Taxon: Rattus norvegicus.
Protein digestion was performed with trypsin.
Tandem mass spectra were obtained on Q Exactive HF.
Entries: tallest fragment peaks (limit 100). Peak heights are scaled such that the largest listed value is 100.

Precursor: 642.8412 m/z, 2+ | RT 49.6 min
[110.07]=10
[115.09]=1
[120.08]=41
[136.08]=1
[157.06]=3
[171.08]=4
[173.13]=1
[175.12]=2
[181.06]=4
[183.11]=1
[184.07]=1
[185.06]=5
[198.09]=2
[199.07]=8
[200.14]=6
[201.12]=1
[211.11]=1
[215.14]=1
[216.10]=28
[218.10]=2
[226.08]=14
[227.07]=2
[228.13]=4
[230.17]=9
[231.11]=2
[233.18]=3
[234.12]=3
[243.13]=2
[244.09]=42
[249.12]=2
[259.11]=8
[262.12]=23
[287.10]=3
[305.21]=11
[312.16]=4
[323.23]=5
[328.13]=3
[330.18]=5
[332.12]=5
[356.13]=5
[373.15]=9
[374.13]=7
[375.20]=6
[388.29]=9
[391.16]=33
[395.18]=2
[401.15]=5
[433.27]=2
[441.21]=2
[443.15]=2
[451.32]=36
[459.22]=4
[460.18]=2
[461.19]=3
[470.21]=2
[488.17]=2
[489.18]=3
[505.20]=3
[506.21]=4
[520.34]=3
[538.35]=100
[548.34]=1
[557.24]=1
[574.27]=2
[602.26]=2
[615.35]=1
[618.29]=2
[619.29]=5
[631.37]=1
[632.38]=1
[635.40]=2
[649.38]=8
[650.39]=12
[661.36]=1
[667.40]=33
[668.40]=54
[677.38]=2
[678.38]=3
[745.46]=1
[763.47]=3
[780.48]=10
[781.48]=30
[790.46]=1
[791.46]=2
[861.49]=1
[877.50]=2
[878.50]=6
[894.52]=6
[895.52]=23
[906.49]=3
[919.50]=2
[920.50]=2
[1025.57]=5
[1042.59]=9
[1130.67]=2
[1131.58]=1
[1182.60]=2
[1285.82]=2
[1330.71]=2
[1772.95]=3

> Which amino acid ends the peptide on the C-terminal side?
That is lysine (K).

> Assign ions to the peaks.
y2 538.35
b2 244.09
F immonium 120.08
y1 451.32
b3 391.16
y3 667.40
a2 216.10
int. FN 262.12
b2-H2O 226.08
tag ion 305.21
y4 780.48
b3-H2O 373.15
y3-H2O 649.38
b3-NH3 374.13
int. FNL 375.20
y5 894.52
int. NL-CO 200.14
int. NL 228.13
y2-H2O 520.34
b4 505.20
int. FN-CO 234.12
y5-NH3 877.50
b2-NH3 227.07
int. LE 243.13
b4-NH3 488.17
b5 618.29
int. LE-CO 215.14

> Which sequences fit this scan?
NEFNLESK[TMTpro] - 0.99

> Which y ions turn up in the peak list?
y1, y2, y3, y4 and y5.

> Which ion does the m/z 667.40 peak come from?
It is y3 at m/z 667.40: the last 3 residues (ESK), charge 1+.

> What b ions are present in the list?
b2, b3, b4 and b5.